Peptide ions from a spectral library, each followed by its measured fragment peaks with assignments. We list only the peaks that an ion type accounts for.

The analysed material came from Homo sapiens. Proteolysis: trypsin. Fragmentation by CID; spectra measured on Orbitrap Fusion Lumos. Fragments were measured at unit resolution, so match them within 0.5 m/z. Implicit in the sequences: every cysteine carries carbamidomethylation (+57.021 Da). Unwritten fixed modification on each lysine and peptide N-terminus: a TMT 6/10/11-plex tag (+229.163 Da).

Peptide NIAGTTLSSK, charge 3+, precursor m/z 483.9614
332.3   4 y4++
376.4   39 y1
377.3   2 y1 iso1
385.3   28 b6-H2O++
394.3   11 b6++
441.8   100 b7-H2O++
450.9   38 b7++
457.3   4 b2
463.4   40 y2
464.5   5 y2 iso1
478.0   31 prec-H2O+++
494.4   23 b8++
528.3   3 b3
528.9   43 b9-H2O++
532.5   3 y3-H2O
538.0   14 b9++
550.4   61 y3
551.4   3 y3 iso1
663.5   5 y4
686.5   6 b5
769.5   5 b6-H2O
787.5   11 b6
788.4   1 b6 iso1
Confidence: 99%